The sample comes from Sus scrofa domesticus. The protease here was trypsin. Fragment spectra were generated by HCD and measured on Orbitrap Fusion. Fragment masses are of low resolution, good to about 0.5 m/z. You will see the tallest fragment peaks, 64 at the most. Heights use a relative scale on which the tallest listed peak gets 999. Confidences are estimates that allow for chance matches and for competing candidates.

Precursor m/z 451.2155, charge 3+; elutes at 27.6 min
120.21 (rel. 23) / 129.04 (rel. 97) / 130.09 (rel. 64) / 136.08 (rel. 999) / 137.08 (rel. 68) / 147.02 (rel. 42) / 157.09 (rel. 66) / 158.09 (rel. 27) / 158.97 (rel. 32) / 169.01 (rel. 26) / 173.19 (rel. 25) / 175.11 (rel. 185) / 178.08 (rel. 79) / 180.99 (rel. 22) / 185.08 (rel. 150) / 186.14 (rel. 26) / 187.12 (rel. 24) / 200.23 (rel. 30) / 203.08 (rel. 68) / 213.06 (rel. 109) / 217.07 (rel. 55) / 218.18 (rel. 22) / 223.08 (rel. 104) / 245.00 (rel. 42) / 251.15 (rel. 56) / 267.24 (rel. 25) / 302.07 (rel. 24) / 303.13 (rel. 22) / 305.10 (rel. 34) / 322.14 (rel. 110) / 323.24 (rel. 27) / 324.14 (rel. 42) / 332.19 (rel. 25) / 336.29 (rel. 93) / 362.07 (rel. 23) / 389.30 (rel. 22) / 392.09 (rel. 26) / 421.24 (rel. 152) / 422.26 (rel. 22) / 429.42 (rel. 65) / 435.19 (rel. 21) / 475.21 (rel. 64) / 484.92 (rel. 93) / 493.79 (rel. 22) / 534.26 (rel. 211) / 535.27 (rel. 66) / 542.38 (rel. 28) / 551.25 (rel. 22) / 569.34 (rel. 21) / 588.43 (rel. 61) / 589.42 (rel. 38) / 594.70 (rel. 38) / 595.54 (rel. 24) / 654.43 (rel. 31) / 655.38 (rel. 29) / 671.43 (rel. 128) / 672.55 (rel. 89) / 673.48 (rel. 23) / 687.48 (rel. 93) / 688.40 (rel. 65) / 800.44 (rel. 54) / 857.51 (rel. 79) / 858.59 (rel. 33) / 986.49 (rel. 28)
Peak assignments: 175.11: y1 +R, 322.14: y2 +F, 421.24: y3 +V, 534.26: y4 +L, 671.43: y5 +H, 336.29: y5^2+, 800.44: y6 +E, 857.51: y7 +G, 429.42: y7^2+, 986.49: y8 +E, 493.79: y8^2+, 551.25: y9^2+ +D, 251.15: b2 +YS, 157.09: y1-18, 484.92: y8-18^2+, 223.08: a2, 120.21: imm F, 136.08: imm Y, 422.26: y3 isotope, 535.27: y4 isotope, 858.59: y7 isotope
Call: YSDEGEHLVFR (prob. 99%)
PTMs: none
Theoretical neutral mass: 1350.6204 Da
Mass error: +3.1 ppm
Backbone bonds with an ion: 9 of 10
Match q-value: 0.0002
Neutral mass: 1350.625 Da